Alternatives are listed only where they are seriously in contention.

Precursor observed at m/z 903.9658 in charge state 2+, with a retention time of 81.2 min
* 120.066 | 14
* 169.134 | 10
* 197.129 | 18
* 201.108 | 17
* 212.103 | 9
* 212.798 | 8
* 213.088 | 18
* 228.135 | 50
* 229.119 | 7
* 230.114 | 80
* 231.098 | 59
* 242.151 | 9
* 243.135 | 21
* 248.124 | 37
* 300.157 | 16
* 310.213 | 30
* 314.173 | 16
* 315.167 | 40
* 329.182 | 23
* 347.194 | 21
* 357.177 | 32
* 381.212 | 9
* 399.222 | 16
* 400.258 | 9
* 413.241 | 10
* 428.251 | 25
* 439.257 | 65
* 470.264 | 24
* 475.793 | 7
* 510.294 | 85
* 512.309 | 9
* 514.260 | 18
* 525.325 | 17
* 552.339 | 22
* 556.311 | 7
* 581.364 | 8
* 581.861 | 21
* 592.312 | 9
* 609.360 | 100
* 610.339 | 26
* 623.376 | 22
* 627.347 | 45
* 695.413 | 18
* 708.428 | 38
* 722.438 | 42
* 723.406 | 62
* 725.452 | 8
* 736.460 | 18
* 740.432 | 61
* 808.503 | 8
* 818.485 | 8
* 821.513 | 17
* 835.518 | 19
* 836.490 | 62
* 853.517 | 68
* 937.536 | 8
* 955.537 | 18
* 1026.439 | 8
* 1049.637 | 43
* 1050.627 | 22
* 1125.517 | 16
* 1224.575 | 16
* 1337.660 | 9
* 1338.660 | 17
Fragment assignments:
ion	m/z
y8	1026.439
y9	1125.517
y10	1224.575
y11	1337.660
b2	229.119
b3	300.157
b4	357.177
b5	470.264
a4	329.182
Putative peptide: DLAGLIVVDFIDMEEK [fairly high, 90%]
Modifications: none | Monoisotopic mass: 1805.9121 Da | Explained intensity: 9% | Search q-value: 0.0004 | Protein: Ribonuclease E (rne, Q57DJ7) | Species: Brucella abortus | Neutral mass: 1805.917 Da | Residues the ladder does not order: D1-L2, D9-K16

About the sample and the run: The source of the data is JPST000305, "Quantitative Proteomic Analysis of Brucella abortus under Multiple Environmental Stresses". The sample material stems from Brucella abortus. Recorded for this sample: strain: 104-M; material: cells. Proteins were cut into peptides with trypsin. Data acquired on Q Exactive.